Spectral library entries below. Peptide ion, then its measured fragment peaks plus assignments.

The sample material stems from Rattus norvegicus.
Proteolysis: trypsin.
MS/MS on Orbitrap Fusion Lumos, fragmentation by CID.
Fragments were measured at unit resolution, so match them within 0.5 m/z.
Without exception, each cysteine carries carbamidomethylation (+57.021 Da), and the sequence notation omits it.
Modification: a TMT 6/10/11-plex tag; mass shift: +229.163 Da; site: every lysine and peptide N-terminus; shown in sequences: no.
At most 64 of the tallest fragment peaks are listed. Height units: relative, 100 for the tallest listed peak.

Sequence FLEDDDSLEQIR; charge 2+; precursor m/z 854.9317
839.1: 100
745.4: 86 (y6)
964.5: 75 (b6)
734.4: 53 (b4)
975.5: 44 (y8)
1293.7: 24 (b9)
1332.7: 24 (y11)
1090.6: 23 (y9)
846.0: 21 (precursor-H2O^2)
619.4: 19 (b3)
1550.9: 16
1219.6: 16 (y10)
377.3: 15 (b1)
1552.8: 14
849.4: 13 (b5)
823.0: 13
1534.8: 13 (b11)
1051.5: 12 (b7)
1421.7: 12 (b10)
834.0: 11
416.2: 11 (y3)
860.5: 11 (y7)
1164.5: 10 (b8)
490.3: 10 (b2)
747.0: 8
1033.5: 8 (b7-H2O)
1479.8: 7
1551.8: 7
836.7: 6
746.3: 6 (y6 isotope)
963.8: 5
349.2: 5 (a1)
1146.6: 5 (b8-H2O)
814.6: 5
840.2: 5
834.9: 5
828.4: 4
843.5: 4 (y7-NH3)
886.5: 4
462.4: 4 (a2)
822.2: 4
1533.8: 4
1201.6: 4 (y10-H2O)
832.7: 4
733.4: 3
573.8: 3
837.5: 3
830.9: 3
777.4: 3
976.4: 3 (y8 isotope)
636.4: 3
804.6: 3
658.4: 3 (y5)
936.5: 3 (a6)
545.3: 3 (y4)
773.5: 3
768.1: 3
842.4: 3 (y7-H2O)
811.4: 3
802.5: 3
752.4: 3
987.5: 3
846.7: 3
722.1: 3
Probability correct: 0.99